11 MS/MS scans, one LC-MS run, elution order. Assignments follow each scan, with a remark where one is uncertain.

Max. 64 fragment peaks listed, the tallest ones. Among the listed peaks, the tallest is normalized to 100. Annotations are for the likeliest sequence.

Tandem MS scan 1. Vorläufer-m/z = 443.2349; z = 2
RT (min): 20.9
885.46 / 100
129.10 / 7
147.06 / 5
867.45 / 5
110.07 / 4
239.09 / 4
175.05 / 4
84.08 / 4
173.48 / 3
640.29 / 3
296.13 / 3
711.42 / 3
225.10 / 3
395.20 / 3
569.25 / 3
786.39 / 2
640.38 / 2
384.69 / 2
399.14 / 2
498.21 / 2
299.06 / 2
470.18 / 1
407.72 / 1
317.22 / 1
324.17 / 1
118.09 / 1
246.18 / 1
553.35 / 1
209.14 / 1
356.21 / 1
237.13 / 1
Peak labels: 118.09 is y1 +V, 246.18 is y2 +K, 317.22 is y3 +A, 553.35 is y5 +HV, 640.38 is y6 +S, 711.42 is y7 +A, 356.21 is y7^2+, 407.72 is y8^2+ +C, 175.05 is b2 +AC, 470.18 is b5 +ASH, 569.25 is b6 +V, 640.29 is b7 +A, 384.69 is b8^2+ +K, 147.06 is a2, 885.46 is p, 84.08 is K-NH3 immonium, 110.07 is H immonium
Potential peptides:
1. ACASHVAKV (0.99)
PTMs: none
Elemental formula: C37H64N12O11S
Monoisotopic mass: 884.4538 Da
Error: +1.6 ppm
Protein match: Drebrin (DBN1, Q16643)
Residues whose order the peaks leave open: none

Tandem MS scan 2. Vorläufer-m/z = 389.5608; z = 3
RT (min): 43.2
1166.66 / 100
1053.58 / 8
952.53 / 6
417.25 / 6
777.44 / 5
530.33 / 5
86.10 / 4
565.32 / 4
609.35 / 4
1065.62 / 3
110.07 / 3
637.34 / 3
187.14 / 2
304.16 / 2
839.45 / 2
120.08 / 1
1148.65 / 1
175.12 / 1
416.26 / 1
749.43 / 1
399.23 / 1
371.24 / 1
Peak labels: 417.25 is y3 +ERL, 530.33 is y4 +L, 952.53 is y7 +REH, 1065.62 is y8 +L, 371.24 is b3 +TLR, 637.34 is b5 +EH, 399.23 is y3-H2O, 187.14 is a2, 609.35 is a5, 1166.66 is p, 86.10 is L/I immonium, 110.07 is H immonium
Potential peptides:
1. TLREHLERL (0.99)
PTMs: none
Elemental formula: C50H87N17O15
Monoisotopic mass: 1165.6568 Da
Error: +3.3 ppm
Protein match: Zinc finger CCHC domain-containing protein 2 (ZCCHC2, Q9C0B9)
Residues whose order the peaks leave open: E4-H5, E7-L9

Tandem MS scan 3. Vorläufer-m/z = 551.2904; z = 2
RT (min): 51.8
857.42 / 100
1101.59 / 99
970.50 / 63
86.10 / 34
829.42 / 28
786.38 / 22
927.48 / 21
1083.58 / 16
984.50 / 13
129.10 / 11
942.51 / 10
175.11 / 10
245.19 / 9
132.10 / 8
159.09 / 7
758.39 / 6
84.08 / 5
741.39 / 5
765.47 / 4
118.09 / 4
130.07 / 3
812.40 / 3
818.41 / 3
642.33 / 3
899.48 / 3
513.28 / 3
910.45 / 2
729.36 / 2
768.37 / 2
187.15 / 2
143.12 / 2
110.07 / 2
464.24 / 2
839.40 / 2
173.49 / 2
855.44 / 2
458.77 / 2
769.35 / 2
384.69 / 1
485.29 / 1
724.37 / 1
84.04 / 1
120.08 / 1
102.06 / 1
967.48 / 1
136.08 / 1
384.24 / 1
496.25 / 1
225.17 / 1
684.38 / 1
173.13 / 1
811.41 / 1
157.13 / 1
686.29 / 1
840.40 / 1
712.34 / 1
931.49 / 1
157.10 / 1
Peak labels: 118.09 is y1 +V, 175.11 is y2 +G, 684.38 is b6, 741.39 is b7 +G, 927.48 is b8 +W, 464.24 is b8^2+, 984.50 is b9 +G, 157.10 is y2-H2O, 724.37 is b7-NH3, 910.45 is b8-NH3, 967.48 is b9-NH3, 899.48 is a8, 84.04 is E-H2O immonium, 84.08 is K-NH3 immonium, 86.10 is L/I immonium, 102.06 is E immonium, 159.09 is W immonium
Potential peptides:
1. KLAQENGWGV (0.90)
PTMs: none
Elemental formula: C49H76N14O15
Monoisotopic mass: 1100.5615 Da
Error: +4.3 ppm
Protein match: Gamma-enolase (ENO2, P09104)
Residues whose order the peaks leave open: K1-N6

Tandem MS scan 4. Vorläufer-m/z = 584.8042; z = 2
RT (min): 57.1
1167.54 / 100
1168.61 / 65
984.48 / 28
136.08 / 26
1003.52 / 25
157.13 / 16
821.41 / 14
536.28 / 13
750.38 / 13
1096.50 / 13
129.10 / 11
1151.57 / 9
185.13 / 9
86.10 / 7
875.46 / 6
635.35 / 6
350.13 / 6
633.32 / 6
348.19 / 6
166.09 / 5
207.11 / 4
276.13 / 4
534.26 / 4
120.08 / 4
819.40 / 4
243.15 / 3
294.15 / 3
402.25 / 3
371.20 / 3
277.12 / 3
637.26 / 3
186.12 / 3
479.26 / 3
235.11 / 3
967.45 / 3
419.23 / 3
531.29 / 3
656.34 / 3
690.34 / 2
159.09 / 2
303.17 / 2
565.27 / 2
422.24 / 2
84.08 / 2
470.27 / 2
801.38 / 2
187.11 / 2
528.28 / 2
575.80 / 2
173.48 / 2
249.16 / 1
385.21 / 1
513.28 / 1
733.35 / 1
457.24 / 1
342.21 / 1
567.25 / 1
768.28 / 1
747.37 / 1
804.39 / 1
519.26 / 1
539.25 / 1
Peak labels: 166.09 is y1 +F, 294.15 is y2 +Q, 422.24 is y3 +K, 479.26 is y4 +G, 536.28 is y5 +G, 635.35 is y6 +V, 750.38 is y7 +D, 821.41 is y8 +A, 984.48 is y9 +Y, 185.13 is b2 +AL, 348.19 is b3 +Y, 419.23 is b4 +A, 534.26 is b5 +D, 633.32 is b6 +V, 690.34 is b7 +G, 747.37 is b8 +G, 875.46 is b9 +K, 1003.52 is b10 +Q, 276.13 is y2-H2O, 277.12 is y2-NH3, 519.26 is y5-NH3, 733.35 is y7-NH3, 804.39 is y8-NH3, 967.45 is y9-NH3, 157.13 is a2, 575.80 is p-H2O^2+, 1168.61 is p, 186.12 is internal GK, 207.11 is internal YA-CO, 235.11 is internal YA, 243.15 is internal GGK, 342.21 is internal VGGK, 350.13 is internal YAD, 371.20 is internal GGKQ, 84.08 is K-NH3 immonium, 86.10 is L/I immonium, 120.08 is F immonium, 136.08 is Y immonium
Potential peptides:
1. ALYADVGGKQF (0.99)
PTMs: none
Elemental formula: C54H81N13O16
Monoisotopic mass: 1167.5924 Da
Error: +1.2 ppm
Protein match: Translocon-associated protein subunit delta (SSR4, P51571)
Residues whose order the peaks leave open: A1-L2

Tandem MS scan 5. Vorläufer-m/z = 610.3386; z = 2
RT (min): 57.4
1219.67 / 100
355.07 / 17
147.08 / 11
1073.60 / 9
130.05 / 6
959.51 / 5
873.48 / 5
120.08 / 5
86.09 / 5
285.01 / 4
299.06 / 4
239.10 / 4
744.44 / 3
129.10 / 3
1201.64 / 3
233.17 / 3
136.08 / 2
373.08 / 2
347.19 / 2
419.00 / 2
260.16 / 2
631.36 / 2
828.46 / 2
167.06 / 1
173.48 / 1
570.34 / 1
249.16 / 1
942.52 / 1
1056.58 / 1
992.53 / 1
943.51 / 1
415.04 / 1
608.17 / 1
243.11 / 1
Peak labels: 147.08 is y1 +Q, 260.16 is y2 +L, 347.19 is y3 +S, 959.51 is y8, 631.36 is b5, 744.44 is b6 +L, 873.48 is b7 +E, 1073.60 is b9 +SL, 130.05 is y1-NH3, 1056.58 is b9-NH3, 233.17 is a2, 1219.67 is p, 86.09 is L/I immonium, 120.08 is F immonium
Potential peptides:
1. FLKNQLESLQ (0.99)
PTMs: none
Elemental formula: C55H90N14O17
Monoisotopic mass: 1218.6608 Da
Error: +1.5 ppm
Protein match: SLC35A4 upstream open reading frame protein (SLC35A4, L0R6Q1)
Residues whose order the peaks leave open: F1-L2, K3-Q5

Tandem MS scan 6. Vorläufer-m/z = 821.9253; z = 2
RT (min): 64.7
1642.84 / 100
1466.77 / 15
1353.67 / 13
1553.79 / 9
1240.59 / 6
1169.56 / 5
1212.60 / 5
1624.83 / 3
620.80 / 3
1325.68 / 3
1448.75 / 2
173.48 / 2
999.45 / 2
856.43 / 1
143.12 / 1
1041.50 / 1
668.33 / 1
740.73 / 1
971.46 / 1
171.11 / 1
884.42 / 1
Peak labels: 171.11 is b2 +GL, 1041.50 is b11, 1169.56 is b12 +Q, 1240.59 is b13 +A, 620.80 is b13^2+, 1353.67 is b14 +L, 1466.77 is b15 +L, 1553.79 is b16 +S, 668.33 is b14-H2O^2+, 1448.75 is b15-H2O, 143.12 is a2, 1212.60 is a13, 1325.68 is a14, 1642.84 is p
Potential peptides:
1. GLADASGPRDTQALLSA (0.90)
PTMs: none
Elemental formula: C68H115N21O26
Monoisotopic mass: 1641.8322 Da
Error: +2.3 ppm
Protein match: Solute carrier family 26 member 6 (SLC26A6, Q9BXS9)
Residues whose order the peaks leave open: G1-L2, A3-T11

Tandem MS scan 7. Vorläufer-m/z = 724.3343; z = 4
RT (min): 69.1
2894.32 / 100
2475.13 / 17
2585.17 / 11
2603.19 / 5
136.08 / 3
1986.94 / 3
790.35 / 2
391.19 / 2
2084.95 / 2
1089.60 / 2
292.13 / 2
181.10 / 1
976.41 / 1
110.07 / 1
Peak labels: 391.19 is y3 +SRE, 790.35 is y6 +HFD, 976.41 is y8 +AD, 1986.94 is y16, 2475.13 is y20, 2603.19 is y21 +Q, 292.13 is b2 +YQ, 2084.95 is y17-NH3, 2585.17 is y21-H2O, 2894.32 is p, 110.07 is H immonium, 136.08 is Y immonium
Potential peptides:
1. YQQPFEDFRISQEHLADHFDSRE (0.90)
PTMs: none
Elemental formula: C128H180N36O42
Monoisotopic mass: 2893.3056 Da
Error: +0.9 ppm
Protein match: 1-phosphatidylinositol 4,5-bisphosphate phosphodiesterase gamma-1 (PLCG1, P19174)
Residues whose order the peaks leave open: Y1-Q2, P4-D7, F8-L15, A16-D17, H18-D20, S21-E23

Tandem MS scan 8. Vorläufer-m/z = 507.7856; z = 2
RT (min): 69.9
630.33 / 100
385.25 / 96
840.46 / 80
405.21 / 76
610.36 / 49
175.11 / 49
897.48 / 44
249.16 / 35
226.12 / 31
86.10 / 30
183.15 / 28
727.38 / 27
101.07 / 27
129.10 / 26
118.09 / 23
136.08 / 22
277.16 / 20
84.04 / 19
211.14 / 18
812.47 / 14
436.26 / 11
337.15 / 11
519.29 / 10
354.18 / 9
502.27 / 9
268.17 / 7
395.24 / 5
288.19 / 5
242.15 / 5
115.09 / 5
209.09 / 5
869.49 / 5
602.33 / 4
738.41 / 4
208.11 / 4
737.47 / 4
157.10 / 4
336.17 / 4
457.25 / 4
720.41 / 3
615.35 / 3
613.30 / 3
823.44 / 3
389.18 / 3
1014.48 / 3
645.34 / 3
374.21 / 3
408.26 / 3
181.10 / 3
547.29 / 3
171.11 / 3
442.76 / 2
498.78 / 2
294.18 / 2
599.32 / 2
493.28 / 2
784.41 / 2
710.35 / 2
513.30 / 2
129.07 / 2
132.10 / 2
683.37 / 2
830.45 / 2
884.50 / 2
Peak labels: 118.09 is y1 +V, 175.11 is y2 +G, 288.19 is y3 +L, 385.25 is y4 +P, 513.30 is y5 +Q, 610.36 is y6 +P, 738.41 is y7 +Q, 277.16 is b2 +YI, 405.21 is b3 +Q, 502.27 is b4 +P, 630.33 is b5 +Q, 727.38 is b6 +P, 840.46 is b7 +L, 897.48 is b8 +G, 157.10 is y2-H2O, 613.30 is b5-NH3, 710.35 is b6-NH3, 823.44 is b7-NH3, 249.16 is a2, 602.33 is a5, 812.47 is a7, 869.49 is a8, 498.78 is p-H2O^2+, 171.11 is internal LG, 183.15 is internal PL-CO, 211.14 is internal PL, 226.12 is internal QP, 242.15 is internal IQ, 268.17 is internal PLG, 354.18 is internal QPQ, 436.26 is internal PQPL, 493.28 is internal PQPLG, 84.04 is Q-NH3 immonium, 86.10 is L/I immonium, 101.07 is Q immonium, 136.08 is Y immonium
Potential peptides:
1. YIQPQPLGV (0.99)
PTMs: none
Elemental formula: C48H75N11O13
Monoisotopic mass: 1013.5546 Da
Error: +2.0 ppm
Protein match: Aldehyde dehydrogenase family 3 member A2 (ALDH3A2, P51648)
Residues whose order the peaks leave open: Y1-I2

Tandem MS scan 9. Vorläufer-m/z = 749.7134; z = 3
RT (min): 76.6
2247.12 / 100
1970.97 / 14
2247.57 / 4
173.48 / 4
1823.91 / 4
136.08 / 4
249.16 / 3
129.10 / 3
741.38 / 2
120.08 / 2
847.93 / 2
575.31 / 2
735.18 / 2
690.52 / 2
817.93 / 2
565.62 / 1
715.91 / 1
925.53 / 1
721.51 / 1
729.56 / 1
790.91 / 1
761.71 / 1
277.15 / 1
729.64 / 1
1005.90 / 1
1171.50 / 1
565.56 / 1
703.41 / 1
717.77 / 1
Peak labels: 925.53 is y7, 741.38 is y12^2+, 790.91 is y13^2+ +V, 847.93 is y14^2+ +N, 1823.91 is y15 +E, 1970.97 is y16 +F, 277.15 is b2 +YL, 249.16 is a2, 2247.12 is p, 120.08 is F immonium, 136.08 is Y immonium
Potential peptides:
1. YLFENVDNAQQFKQLYRA (0.90)
PTMs: none
Elemental formula: C103H151N27O30
Monoisotopic mass: 2246.1120 Da
Error: +2.8 ppm
Protein match: Heme oxygenase 2 (HMOX2, P30519)
Residues whose order the peaks leave open: Y1-L2, D7-Q11, F12-A18

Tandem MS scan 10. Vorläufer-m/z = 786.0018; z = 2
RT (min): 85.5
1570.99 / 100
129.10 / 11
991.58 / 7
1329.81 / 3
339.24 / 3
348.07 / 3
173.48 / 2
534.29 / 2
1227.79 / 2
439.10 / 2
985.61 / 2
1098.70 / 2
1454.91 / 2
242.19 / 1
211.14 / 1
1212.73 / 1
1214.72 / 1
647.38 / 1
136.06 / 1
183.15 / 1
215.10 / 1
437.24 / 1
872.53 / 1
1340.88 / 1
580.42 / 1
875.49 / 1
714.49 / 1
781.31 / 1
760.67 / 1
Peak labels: 991.58 is y9, 1329.81 is y12 +PLK, 242.19 is b2 +KI, 339.24 is b3 +P, 580.42 is b5 +LK, 215.10 is y2-NH3, 1570.99 is p
Potential peptides:
1. KIPLKPPPLELLNV (0.60)

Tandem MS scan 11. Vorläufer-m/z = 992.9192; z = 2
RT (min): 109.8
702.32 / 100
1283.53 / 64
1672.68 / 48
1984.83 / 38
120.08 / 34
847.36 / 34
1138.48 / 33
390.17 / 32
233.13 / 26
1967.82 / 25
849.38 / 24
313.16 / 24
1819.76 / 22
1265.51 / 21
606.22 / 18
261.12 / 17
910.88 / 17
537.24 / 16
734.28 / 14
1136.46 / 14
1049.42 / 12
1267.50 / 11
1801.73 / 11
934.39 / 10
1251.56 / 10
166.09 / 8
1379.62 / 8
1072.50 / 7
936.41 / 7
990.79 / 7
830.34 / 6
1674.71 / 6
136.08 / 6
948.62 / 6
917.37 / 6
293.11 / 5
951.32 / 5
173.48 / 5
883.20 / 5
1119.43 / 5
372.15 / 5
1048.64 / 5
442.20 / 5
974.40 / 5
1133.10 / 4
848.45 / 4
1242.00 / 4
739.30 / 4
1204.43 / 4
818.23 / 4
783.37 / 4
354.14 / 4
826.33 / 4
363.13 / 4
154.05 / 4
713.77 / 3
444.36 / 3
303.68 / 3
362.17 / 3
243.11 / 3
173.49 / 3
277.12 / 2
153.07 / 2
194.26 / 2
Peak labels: 166.09 is y1 +F, 313.16 is y2 +F, 442.20 is y3 +E, 702.32 is y5 +PY, 849.38 is y6 +F, 936.41 is y7 +S, 1138.48 is y9 +SD, 1251.56 is y10 +L, 1379.62 is y11 +Q, 363.13 is b3 +SM[Oxidation]Q, 606.22 is b5 +NE, 734.28 is b6 +Q, 847.36 is b7 +L, 934.39 is b8 +S, 1049.42 is b9 +D, 1136.46 is b10 +S, 1283.53 is b11 +F, 1672.68 is b14 +PYE, 1819.76 is b15 +F, 783.37 is b7-CH4SO, 830.34 is b7-NH3, 917.37 is b8-NH3, 1119.43 is b10-NH3, 1265.51 is b11-H2O, 1801.73 is b15-H2O, 1984.83 is p, 233.13 is internal PY-CO, 243.11 is internal QN, 261.12 is internal PY, 277.12 is internal EF, 293.11 is internal YE, 354.14 is internal QNE-H2O, 372.15 is internal QNE, 390.17 is internal PYE, 537.24 is internal FPYE, 120.08 is F immonium, 136.08 is Y immonium
Potential peptides:
1. SM[Oxidation]QNEQLSDSFPYEFF (0.99)
PTMs: oxidation on M2
Elemental formula: C89H121N19O31S
Monoisotopic mass: 1983.8197 Da
Error: +2.1 ppm
Protein match: Proto-oncogene c-Rel (REL, Q04864)
Residues whose order the peaks leave open: S1-Q3, N4-E5, P12-Y13

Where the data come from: Sample source (organism): Homo sapiens. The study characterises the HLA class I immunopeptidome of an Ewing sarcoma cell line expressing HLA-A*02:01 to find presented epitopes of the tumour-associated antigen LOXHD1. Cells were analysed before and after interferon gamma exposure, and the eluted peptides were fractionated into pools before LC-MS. The sample: run type: fraction series; strain: SK-N-MC expressing HLA-A*02:01; material: cells; health: Ewing sarcoma; treatment: untreated; extract: HLA class I peptides (bb7.2 immunoprecipitation); fraction: 9. No protease was added before measurement. The mass spectrometer was Orbitrap Fusion.